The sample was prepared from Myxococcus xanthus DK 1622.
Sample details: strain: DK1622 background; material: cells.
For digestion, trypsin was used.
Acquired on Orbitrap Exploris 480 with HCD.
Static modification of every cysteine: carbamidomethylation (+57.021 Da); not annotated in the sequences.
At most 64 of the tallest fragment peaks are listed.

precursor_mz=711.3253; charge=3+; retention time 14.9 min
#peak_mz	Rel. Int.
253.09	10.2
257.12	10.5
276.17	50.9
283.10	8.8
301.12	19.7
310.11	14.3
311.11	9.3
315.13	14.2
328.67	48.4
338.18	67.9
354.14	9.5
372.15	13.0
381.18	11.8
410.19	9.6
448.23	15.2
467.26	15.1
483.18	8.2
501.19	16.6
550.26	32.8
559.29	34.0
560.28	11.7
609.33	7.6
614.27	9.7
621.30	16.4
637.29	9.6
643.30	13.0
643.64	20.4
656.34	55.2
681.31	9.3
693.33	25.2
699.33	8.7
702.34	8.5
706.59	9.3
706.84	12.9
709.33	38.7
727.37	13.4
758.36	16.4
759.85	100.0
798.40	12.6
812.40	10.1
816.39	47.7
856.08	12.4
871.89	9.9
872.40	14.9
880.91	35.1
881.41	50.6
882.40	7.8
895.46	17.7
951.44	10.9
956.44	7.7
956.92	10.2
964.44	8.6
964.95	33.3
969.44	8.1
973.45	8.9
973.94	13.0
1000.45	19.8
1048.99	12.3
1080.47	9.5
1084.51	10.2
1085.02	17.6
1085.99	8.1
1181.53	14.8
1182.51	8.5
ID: ADGGAEITGSSSVGGQHAPDYR, 99%
Modifications: none
Molecular formula: C87H134N28O35
Monoisotopic mass: 2130.9566 Da
Explained intensity: 51%
Cleavages seen: 12 of 21
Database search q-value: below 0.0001
Taxon: Myxococcus xanthus
Residues the ladder does not order: A1-D2, G9-S10, S11-V13, G14-Q16, P19-D20, Y21-R22
Annotation: 283.10 b4-H2O, 301.12 b4, 315.13 internal GGAE, 338.18 y2, 354.14 b5-H2O, 372.15 b5, 483.18 b6-H2O, 501.19 b6, 550.26 y4, 614.27 b7, 621.30 y5, 637.29 y12²⁺, 709.33 y14²⁺, 758.36 y6, 759.85 y15²⁺, 816.39 y16²⁺, 871.89 y17-H2O²⁺, 872.40 y17-NH3²⁺, 880.91 y17²⁺, 881.41 y17²⁺+i, 964.44 y20-H2O²⁺, 964.95 y20-NH3²⁺, 973.45 y20²⁺, 973.94 y20²⁺+i, 1000.45 y9